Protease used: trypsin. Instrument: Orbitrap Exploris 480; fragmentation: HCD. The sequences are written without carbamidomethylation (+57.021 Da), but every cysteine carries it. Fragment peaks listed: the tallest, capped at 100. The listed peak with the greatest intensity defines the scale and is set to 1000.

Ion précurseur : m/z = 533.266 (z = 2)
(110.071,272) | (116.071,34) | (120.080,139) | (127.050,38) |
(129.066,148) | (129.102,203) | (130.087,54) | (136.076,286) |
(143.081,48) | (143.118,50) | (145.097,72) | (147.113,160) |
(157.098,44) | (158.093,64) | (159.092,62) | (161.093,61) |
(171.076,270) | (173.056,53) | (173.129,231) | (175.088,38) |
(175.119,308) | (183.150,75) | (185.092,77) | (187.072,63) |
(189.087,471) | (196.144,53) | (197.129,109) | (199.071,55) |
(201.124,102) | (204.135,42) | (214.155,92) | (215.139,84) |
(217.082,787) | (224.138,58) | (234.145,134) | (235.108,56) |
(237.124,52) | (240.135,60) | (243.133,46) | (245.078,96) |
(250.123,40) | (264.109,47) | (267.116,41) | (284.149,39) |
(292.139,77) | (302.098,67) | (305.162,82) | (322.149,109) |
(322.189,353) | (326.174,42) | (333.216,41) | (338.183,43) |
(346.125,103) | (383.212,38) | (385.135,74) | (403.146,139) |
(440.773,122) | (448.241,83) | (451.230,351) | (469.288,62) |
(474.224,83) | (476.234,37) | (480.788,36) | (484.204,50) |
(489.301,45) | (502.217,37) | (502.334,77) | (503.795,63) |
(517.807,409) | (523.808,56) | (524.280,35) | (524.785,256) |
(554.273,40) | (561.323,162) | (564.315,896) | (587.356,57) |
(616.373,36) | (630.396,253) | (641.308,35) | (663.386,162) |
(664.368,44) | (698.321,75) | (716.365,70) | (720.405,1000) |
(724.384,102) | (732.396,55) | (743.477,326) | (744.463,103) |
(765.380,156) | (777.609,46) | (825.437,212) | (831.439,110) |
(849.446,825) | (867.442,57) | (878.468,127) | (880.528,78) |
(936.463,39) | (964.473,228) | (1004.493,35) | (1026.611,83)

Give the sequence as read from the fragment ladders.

From precursor m/z 533.266 and charge 2+, the neutral mass comes to 1064.517 Da.

With water plus a proton (19.018) as the starting point, the y ladder from the C-terminus reads:
y1 175.119: +156.101 = R
y2 322.189: +147.070 = F
y3 451.230: +129.041 = E
y4 564.315: +113.085 = L/I
y5 663.386: +99.071 = V
y6 720.405: +57.019 = G
y7 849.446: +129.041 = E
y8 964.473: +115.027 = a mass that would fit D
From the last y ion up to MH+: 101.05 = T

b series, read from the N-terminus, starting from a proton (1.007):
b2 217.082: +216.075 = perhaps D + T, or E + S (order unknown)
b3 346.125: +129.043 = E
b4 403.146: +57.021 = G
b5 502.217: +99.071 = V

That gives T[gap 115.027]EGVLEFR; these steps do not settle the rest. L is written for L/I.

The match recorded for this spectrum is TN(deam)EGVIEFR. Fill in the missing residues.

N(deam) accounts for the 115.027 gap (calc. 115.027).
Peptide mass: 1064.514 Da (calculated).

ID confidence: near certain
Annotated peaks: y6 720.405 | y4 564.315 | y7 849.446 | b2 217.082 | a2 189.087 | y2 322.189 | y3 451.230 | y1 175.119 | y8 964.473 | int. GV-CO 129.102 | y5 663.386 | imm(F) 120.080 | b4 403.146 | y7-H2O 831.439 | b3 346.125 | int. N(deam)E 245.078 | int. IE-CO 215.139 | y8-NH3++ 474.224 | y2-NH3 305.162 | b4-H2O 385.135 | int. N(deam)EG 302.098 | y1-NH3 158.093 | int. EG 187.072 | b2-H2O 199.071 | b5-H2O 484.204 | int. IE 243.133 | int. GV 157.098 | b5 502.217